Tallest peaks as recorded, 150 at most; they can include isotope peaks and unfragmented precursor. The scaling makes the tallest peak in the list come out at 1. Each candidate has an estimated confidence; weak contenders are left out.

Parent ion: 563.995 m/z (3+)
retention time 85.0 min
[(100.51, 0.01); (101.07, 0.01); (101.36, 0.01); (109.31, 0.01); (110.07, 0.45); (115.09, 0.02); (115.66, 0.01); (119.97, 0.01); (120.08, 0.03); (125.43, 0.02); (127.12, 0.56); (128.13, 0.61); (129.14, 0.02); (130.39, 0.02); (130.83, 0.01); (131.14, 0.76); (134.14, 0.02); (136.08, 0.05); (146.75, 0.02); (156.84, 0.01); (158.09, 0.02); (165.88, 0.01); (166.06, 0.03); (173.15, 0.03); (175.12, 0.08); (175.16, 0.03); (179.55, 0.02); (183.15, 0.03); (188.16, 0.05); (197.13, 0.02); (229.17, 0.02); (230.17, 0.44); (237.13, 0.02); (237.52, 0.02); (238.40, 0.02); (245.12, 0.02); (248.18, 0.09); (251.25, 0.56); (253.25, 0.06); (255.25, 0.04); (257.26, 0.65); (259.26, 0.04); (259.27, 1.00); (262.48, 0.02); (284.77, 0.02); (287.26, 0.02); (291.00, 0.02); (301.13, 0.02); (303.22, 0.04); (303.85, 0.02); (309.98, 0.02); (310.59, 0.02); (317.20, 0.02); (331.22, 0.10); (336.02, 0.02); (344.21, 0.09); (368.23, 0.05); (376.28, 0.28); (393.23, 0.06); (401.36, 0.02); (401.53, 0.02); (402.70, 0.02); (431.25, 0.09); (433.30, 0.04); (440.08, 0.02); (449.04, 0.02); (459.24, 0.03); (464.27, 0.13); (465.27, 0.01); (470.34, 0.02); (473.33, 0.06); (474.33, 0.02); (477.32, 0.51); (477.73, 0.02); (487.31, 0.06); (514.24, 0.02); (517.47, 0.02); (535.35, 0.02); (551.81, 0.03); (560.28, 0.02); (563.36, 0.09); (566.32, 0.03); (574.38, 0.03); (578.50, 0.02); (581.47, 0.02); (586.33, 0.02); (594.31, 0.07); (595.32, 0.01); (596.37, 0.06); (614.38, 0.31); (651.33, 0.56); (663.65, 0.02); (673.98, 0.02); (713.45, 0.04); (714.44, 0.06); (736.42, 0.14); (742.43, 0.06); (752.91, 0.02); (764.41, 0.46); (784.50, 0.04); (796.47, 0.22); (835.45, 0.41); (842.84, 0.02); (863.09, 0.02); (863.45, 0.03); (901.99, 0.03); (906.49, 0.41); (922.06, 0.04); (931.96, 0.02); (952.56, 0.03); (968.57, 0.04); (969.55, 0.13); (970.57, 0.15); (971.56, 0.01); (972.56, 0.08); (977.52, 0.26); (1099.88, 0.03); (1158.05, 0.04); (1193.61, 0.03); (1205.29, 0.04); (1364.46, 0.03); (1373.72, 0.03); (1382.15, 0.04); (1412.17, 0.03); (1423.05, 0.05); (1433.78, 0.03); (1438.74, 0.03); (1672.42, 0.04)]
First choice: (+229.16)-NSYGLAAAVHTK(+229.16)
Probability: 99%
PTMs: a TMT 6/10/11-plex tag on the N-terminus and a TMT 6/10/11-plex tag on K12 | Chemical formula: C70[13C]8H126N18[15N]2O21 | Taxon: Mytilus galloprovincialis | Measured neutral mass: 1688.963 Da
Fragment ions: tag reporter at 131.14, tag reporter at 128.13, b4 at 651.33, tag reporter at 127.12, y2 at 477.32, b5 at 764.41, immonium H at 110.07, tag ion at 230.17, b6 at 835.45, b7 at 906.49, y3 at 614.38, y1 at 376.28, b8 at 977.52, a5 at 736.42, b1 at 344.21, b2 at 431.25, b3 at 594.31, y3-H2O at 596.37, immonium Y at 136.08, y4 at 713.45, a3 at 566.32, int(VH) at 237.13, tag reporter at 129.14, b3 isotope at 595.32

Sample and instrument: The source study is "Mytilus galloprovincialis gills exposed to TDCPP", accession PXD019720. The biological source of the sample is Mytilus galloprovincialis. Conditions of this sample: run type: fraction series; material: gills; mixed conditions: control, solvent control (acetone) and TDCPP 10 µg/L at 7 and 28 days; extract: high pH reversed-phase peptide fraction; fraction: fraction 6. Enzyme used for proteolysis: trypsin. MS/MS acquired on LTQ Orbitrap Elite.